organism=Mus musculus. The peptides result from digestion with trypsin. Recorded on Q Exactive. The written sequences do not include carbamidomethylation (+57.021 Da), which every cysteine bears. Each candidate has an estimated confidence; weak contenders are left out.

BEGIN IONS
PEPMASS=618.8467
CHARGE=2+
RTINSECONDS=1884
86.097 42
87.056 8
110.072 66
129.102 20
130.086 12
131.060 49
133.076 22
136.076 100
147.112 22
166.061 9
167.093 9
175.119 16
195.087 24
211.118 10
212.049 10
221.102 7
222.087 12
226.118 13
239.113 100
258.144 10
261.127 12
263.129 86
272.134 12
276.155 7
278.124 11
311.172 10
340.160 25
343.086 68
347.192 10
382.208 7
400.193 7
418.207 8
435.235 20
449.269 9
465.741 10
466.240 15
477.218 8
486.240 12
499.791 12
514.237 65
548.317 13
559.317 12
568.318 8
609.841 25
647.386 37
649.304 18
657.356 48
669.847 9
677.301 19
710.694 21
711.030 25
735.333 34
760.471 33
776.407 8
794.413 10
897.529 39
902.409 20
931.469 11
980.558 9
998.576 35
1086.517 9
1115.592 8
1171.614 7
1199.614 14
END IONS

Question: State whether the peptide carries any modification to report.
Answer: No modifications to list.

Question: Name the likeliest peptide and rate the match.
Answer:
#1 THTHIVIPYR (confidence 0.99)

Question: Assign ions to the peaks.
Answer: {"175.119": "y1", "435.235": "y3", "548.317": "y4", "647.386": "y5", "760.471": "y6", "897.529": "y7", "449.269": "y7^2", "998.576": "y8", "499.791": "y8^2", "568.318": "y9^2", "239.113": "b2", "340.160": "b3", "477.218": "b4", "418.207": "y3-NH3", "980.558": "y8-H2O", "559.317": "y9-H2O^2", "221.102": "b2-H2O", "211.118": "a2", "609.841": "precursor-H2O^2", "86.097": "immonium L/I", "110.072": "immonium H", "136.076": "immonium Y"}

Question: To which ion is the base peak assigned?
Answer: The ion at m/z 136.076 is immonium Y, corresponding to the immonium ion of tyrosine.

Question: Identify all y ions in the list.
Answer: y1, y3, y4, y5, y6, y7, y8 and y9.

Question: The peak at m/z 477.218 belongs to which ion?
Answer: What appears at m/z 477.218 is b4, namely the first 4 residues (THTH), charge 1+.

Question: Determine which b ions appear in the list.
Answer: b2, b3 and b4.